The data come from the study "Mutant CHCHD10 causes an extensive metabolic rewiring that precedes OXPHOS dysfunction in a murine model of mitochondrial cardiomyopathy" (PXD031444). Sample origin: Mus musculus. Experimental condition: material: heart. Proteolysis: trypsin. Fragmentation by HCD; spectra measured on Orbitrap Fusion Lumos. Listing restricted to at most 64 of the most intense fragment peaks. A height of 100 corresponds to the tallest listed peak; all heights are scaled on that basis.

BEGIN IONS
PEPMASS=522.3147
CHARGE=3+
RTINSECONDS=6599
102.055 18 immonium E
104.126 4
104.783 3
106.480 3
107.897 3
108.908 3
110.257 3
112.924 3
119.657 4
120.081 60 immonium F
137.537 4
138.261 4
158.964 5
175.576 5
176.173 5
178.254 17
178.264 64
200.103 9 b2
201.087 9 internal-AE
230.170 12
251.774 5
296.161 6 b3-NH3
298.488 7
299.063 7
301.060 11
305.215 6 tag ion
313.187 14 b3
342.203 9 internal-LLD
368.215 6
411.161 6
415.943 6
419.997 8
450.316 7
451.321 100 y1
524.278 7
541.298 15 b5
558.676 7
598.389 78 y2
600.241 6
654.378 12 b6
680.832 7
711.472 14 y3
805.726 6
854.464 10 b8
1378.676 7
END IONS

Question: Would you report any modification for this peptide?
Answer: Yes, this peptide has a TMTpro tag on K11.

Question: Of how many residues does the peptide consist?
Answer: Its length is 11 residues.

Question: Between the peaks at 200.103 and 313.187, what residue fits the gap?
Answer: The spacing comes out at 113.084. That corresponds to leucine or isoleucine (L/I), residue mass 113.084.

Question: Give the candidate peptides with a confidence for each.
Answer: {"QALLDIAELFK[TMTpro]": "99%"}

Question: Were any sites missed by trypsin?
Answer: None were missed.